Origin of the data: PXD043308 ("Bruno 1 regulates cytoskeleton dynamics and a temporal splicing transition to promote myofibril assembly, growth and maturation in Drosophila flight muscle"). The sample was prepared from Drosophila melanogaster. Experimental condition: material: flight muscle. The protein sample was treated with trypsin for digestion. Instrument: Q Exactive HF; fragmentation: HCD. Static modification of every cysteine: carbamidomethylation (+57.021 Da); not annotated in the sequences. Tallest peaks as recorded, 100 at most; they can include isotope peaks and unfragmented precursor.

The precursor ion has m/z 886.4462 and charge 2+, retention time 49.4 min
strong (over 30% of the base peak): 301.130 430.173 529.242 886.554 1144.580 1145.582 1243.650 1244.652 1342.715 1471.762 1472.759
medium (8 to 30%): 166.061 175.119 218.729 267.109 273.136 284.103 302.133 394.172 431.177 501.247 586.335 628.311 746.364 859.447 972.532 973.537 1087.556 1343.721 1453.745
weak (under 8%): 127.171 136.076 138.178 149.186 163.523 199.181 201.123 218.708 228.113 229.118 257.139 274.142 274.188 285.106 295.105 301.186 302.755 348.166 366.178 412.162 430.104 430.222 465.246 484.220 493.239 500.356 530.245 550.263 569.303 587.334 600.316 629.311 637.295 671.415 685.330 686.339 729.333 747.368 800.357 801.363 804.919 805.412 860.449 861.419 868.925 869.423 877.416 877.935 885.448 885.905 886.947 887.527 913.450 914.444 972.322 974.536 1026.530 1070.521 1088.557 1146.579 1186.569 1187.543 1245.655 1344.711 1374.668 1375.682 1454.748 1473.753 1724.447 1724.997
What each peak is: 175.12 y(1) +R, 274.19 y(2) +V, 586.34 y(5) +PSQ, 746.36 y(6) +C, 859.45 y(7) +I, 972.53 y(8) +I, 1087.56 y(9) +D, 1144.58 y(10) +G, 1243.65 y(11) +V, 1342.72 y(12) +V, 1471.76 y(13) +E, 804.92 y(14)++ +H, 301.13 b(2) +YH, 430.17 b(3) +E, 529.24 b(4) +V, 628.31 b(5) +V, 685.33 b(6) +G, 800.36 b(7) +D, 913.45 b(8) +I, 1026.53 b(9) +I, 1186.57 b(10) +C, 569.30 y(5)-NH3, 729.33 y(6)-NH3, 1070.52 y(9)-NH3, 1453.75 y(13)-H2O, 412.16 b(3)-H2O, 273.14 a(2), 501.25 a(4), 600.32 a(5), 885.45 a(8), 877.94 p-NH3++, 201.12 int. EV-CO, 229.12 int. EV, 267.11 int. HE, 348.17 int. HEV-H2O, 366.18 int. HEV, 465.25 int. HEVV, 136.08 immonium Y, 274.14 a(2) 13C, 302.13 b(2) 13C, 431.18 b(3) 13C, 530.25 b(4) 13C, 587.33 y(5) 13C, 629.31 b(5) 13C, 686.34 b(6) 13C, 747.37 y(6) 13C, 801.36 b(7) 13C, 860.45 y(7) 13C, 973.54 y(8) 13C, 974.54 y(8) 13C2, 1088.56 y(9) 13C, 1145.58 y(10) 13C, 1146.58 y(10) 13C2, 1244.65 y(11) 13C, 1245.66 y(11) 13C2, 1343.72 y(12) 13C, 1454.75 y(13)-H2O 13C, 1472.76 y(13) 13C, 1473.75 y(13) 13C2
Proposed sequence: YHEVVGDIICPSQVR (confidence 99%)
Calculated monoisotopic mass: 1770.8723 Da | Explained intensity: 83% | Backbone bonds with an ion: 12 of 14 | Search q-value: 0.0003 | Protein: Malic enzyme (Men-b, E1JIZ4) | Protein's organism: Drosophila melanogaster | Measured neutral mass: 1770.878 Da | Termini: one end was not made by the enzyme